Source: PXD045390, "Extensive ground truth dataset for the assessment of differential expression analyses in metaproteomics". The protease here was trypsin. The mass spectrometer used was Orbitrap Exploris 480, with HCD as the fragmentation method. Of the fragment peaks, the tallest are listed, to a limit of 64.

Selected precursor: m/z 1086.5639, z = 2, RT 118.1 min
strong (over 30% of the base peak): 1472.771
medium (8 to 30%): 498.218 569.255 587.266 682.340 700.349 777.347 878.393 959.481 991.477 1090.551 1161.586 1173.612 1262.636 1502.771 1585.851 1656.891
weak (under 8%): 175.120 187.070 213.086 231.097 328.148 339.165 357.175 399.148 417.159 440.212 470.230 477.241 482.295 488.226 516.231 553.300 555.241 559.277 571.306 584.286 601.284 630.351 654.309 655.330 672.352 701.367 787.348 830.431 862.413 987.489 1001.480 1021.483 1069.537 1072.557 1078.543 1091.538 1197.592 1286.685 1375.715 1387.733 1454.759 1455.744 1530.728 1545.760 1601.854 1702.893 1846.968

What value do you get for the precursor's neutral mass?
2171.113 Da, i.e. (m/z − 1.00728) × 2.

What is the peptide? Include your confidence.
ETEGVALPLTAVLTGNEGSSAR (very high, 99%)

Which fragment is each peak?
175.120 is y1, 477.241 is y5, 777.347 is y8, 878.393 is y9, 991.477 is y10, 1090.551 is y11, 1161.586 is y12, 1262.636 is y13, 1375.715 is y14, 1472.771 is y15, 1585.851 is y16, 1656.891 is y17, 231.097 is b2, 417.159 is b4, 516.231 is b5, 587.266 is b6, 700.349 is b7, 1454.759 is y15-H2O, 1455.744 is y15-NH3, 213.086 is b2-H2O, 399.148 is b4-H2O, 498.218 is b5-H2O, 569.255 is b6-H2O, 682.340 is b7-H2O, 672.352 is a7, 187.070 is internal EG, 357.175 is internal EGVA, 482.295 is internal PLTAV

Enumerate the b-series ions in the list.
b2, b4, b5, b6 and b7.

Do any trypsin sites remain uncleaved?
It has none.

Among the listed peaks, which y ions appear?
y1, y5, y8, y9, y10, y11, y12, y13, y14, y15, y16 and y17.

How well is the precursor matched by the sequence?
Theoretical m/z 1086.5608; mass error +2.9 ppm.